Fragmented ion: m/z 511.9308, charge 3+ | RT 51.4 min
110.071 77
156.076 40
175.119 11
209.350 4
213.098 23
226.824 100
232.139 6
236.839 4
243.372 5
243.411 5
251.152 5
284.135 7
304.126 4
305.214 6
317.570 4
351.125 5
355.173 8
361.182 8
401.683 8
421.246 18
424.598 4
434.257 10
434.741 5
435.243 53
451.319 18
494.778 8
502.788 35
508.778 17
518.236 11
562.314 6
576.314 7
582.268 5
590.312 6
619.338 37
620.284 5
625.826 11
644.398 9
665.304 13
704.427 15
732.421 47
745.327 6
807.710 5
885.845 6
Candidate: (+304.21)-EQGLHFYAAGH (99%)
Precursor mass error: +0.6 ppm
Share of listed intensity explained: 58%
Backbone bonds with an ion: 10 of 10
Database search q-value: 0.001
Ion assignments:
110.071 77 imm. H
156.076 40 y1
175.119 11 ?
209.350 4 ?
213.098 23 y2
226.824 100 ?
232.139 6 ?
236.839 4 ?
243.372 5 ?
243.411 5 ?
251.152 5 int. LH
284.135 7 y3
304.126 4 ?
305.214 6 cleaved tag
317.570 4 ?
351.125 5 ?
355.173 8 y4
361.182 8 ?
401.683 8 y7^2
421.246 18 ?
424.598 4 ?
434.257 10 b1
434.741 5 ?
435.243 53 b5^2
451.319 18 ?
494.778 8 ?
502.788 35 ?
508.778 17 b6^2
518.236 11 y5
562.314 6 b2
576.314 7 ?
582.268 5 ?
590.312 6 b7^2
619.338 37 b3
620.284 5 ?
625.826 11 b8^2
644.398 9 ?
665.304 13 y6
704.427 15 a4
732.421 47 b4
745.327 6 ?
807.710 5 ?
885.845 6 ?

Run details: Digestion enzyme: trypsin. Instrument used: Orbitrap Fusion Lumos.